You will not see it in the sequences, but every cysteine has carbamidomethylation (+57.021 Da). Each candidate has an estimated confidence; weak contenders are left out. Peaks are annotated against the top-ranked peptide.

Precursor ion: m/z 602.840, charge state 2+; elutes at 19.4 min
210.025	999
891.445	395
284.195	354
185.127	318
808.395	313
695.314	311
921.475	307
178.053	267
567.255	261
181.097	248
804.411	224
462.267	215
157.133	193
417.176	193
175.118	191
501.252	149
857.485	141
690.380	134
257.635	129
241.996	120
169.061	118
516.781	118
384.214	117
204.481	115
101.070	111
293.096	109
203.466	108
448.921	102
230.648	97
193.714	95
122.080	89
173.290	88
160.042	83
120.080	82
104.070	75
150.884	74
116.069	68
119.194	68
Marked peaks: 101.070 = imm(Q) | 157.133 = a2 | 175.118 = y1 | 185.127 = b2 | 284.195 = b3 | 567.255 = y5 | 695.314 = y6 | 808.395 = y7 | 857.485 = y8-CH4SO | 921.475 = y8
Peptide matches: {"ALVLLQSM[Oxidation]ASR": "secure"}
Modifications: oxidation on M8
Monoisotopic mass: 1203.6645 Da
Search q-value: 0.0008
Protein match: Coiled-coil domain-containing protein 27 (CCDC27, Q2M243)
Position in protein: 66-76
Order taken from the database: A1-L2, S7-S10

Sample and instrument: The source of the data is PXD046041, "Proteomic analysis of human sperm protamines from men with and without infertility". Sample from Homo sapiens. Sample details: material: sperm; extract: acid-extracted protamines, gel bands of protamine 1 and 2. Digestion enzyme: trypsin. Instrument for these spectra: Orbitrap Fusion Lumos.